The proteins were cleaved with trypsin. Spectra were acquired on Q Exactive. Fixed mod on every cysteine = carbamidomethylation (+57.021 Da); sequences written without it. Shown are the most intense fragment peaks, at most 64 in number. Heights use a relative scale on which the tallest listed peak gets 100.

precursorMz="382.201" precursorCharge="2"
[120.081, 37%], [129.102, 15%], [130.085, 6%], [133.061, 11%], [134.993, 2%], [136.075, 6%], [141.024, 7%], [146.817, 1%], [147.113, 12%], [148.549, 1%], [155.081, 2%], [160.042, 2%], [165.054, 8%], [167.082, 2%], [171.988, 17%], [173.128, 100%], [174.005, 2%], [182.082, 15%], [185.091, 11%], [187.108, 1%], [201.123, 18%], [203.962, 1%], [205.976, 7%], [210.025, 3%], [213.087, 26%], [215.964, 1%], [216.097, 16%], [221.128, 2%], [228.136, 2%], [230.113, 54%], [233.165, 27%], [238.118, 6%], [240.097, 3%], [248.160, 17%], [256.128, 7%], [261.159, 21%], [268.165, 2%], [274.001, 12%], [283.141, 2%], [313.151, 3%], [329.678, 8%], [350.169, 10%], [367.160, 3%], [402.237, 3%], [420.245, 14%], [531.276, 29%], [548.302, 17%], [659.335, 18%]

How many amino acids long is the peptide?
It contains 7 residues.

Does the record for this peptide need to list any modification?
None.

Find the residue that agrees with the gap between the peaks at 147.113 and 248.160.
They sit 101.047 apart, and that matches threonine (T) (residue mass 101.048).

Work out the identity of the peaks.
y_1 +K 147.113, y_2 +T 248.160, y_4 +AT 420.245, y_5 +Q 548.302, b_2 +SQ 216.097, y_1-H2O 129.102, y_1-NH3 130.085, y_4-H2O 402.237, y_5-NH3 531.276, y_6-NH3 659.335, y_6-H2O++ 329.678

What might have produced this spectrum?
SQQATTK
Confidence in the match: very likely, 90%